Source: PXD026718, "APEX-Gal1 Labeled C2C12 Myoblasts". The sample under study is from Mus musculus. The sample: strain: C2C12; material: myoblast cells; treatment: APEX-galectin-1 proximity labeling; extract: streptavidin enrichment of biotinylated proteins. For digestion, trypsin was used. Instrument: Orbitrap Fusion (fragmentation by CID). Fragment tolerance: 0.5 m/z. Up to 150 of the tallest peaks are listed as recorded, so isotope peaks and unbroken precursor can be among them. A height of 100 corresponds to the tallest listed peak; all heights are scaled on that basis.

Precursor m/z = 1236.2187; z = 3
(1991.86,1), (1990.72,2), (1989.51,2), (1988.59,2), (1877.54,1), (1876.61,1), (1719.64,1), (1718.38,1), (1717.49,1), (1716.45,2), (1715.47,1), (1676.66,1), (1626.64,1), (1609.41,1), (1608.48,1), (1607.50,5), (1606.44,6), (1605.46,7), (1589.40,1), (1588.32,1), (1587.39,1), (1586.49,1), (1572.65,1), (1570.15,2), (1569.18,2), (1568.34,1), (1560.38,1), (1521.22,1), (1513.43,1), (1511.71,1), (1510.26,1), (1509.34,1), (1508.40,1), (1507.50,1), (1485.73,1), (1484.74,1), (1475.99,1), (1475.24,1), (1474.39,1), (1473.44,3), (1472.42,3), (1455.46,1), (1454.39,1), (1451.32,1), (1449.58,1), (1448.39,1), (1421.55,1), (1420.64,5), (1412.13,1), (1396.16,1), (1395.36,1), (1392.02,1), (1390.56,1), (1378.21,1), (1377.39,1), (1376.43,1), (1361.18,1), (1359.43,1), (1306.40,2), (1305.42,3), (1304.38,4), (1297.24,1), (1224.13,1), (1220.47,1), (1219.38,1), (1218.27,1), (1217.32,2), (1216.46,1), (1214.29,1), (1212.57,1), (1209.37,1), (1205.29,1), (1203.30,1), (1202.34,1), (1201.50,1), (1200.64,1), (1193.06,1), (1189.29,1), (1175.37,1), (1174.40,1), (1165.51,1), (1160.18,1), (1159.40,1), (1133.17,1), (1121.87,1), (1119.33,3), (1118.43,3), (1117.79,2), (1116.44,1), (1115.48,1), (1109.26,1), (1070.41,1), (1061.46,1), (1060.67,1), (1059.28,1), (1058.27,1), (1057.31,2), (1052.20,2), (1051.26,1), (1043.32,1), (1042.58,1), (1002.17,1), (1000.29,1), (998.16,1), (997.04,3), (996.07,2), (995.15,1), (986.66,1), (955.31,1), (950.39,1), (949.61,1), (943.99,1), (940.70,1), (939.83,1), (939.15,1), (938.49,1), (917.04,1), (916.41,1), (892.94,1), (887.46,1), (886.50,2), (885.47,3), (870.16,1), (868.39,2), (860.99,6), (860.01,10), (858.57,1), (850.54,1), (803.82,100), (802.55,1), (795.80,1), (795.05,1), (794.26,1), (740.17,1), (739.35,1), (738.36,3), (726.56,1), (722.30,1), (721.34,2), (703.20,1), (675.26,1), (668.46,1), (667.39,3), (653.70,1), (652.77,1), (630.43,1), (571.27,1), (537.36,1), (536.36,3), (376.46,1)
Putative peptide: ELITNPAESC(+57.02)EDINEC(+57.02)LLPGFSC(+57.02)GDFAMC(+57.02)K(+229.16)
Conf.: probable, 90%
Mods: carbamidomethylation on C10, carbamidomethylation on C16, carbamidomethylation on C23, carbamidomethylation on C29 and a TMT 6/10/11-plex tag on K30; Monoisotopic mass: 3705.6332 Da; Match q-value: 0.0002; Source protein: Adhesion G protein-coupled receptor E5 (Adgre5, Q9Z0M6); Residues: 58-87; Taxon: Mus musculus; Stretches of unproven order: E1-I13, N14-L17, P19-F21, S22-D25, C29-K30
Fragment assignments:
- 536.36: y2
- 537.36: y2 iso1
- 667.39: y3
- 668.46: y3 iso1
- 738.36: y4
- 803.82: y12++
- 860.01: y13++
- 885.47: y5
- 886.50: y5 iso1
- 1118.43: y17++
- 1119.33: b20-H2O++
- 1304.38: y9
- 1305.42: y9 iso1
- 1472.42: b13
- 1473.44: b13 iso1
- 1605.46: y12
- 1606.44: y12 iso1